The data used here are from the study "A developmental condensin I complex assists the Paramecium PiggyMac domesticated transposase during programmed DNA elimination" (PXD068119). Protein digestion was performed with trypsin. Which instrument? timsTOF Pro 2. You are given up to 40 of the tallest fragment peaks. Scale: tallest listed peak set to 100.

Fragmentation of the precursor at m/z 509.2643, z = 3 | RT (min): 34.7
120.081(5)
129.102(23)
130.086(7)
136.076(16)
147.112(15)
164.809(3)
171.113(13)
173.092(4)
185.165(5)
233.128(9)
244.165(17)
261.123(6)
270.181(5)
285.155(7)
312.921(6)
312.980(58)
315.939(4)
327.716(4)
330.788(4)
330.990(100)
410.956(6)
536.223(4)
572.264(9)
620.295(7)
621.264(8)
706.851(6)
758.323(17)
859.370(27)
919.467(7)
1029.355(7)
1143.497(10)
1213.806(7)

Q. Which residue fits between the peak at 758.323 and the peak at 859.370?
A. The interval measures 101.047 and matches threonine (T), residue mass 101.048.

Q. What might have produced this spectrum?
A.
  IGVIGNLTHC(cam)DQAK (99%)

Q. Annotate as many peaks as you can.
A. y1 = 147.112, y5 = 621.264, y6 = 758.323, y7 = 859.370, y10++ = 572.264, y13++ = 706.851, b2 = 171.113, b3 = 270.181, y1-H2O = 129.102, y1-NH3 = 130.086, y11-NH3++ = 620.295, int IGN = 285.155

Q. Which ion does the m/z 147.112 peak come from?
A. The peak at m/z 147.112 is the ion y1, which here means the last residue (K), charge 1+.